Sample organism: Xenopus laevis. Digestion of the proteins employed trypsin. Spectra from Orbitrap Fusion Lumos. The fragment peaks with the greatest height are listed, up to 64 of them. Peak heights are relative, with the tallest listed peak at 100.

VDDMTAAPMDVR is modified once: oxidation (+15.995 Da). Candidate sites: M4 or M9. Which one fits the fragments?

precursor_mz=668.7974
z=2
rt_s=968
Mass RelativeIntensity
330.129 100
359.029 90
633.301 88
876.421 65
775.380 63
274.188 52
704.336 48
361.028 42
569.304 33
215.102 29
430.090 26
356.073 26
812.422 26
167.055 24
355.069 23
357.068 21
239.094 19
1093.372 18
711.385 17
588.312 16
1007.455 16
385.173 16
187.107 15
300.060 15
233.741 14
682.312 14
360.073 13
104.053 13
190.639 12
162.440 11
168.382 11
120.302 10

The modification resides on M9; written in full, VDDMTAAPM(+15.99)DVR. Ion(s) y5 at 633.301, y7 at 775.380 and y8 at 876.421: match for M9, no match for M4.

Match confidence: 0.99
Fragment matches: 274.188: y2 | 633.301: y5 | 704.336: y6 | 775.380: y7 | 876.421: y8 | 1007.455: y9 | 215.102: b2 | 330.129: b3 | 569.304: y5-CH4SO | 812.422: y8-CH4SO | 187.107: a2 | 104.053: immonium M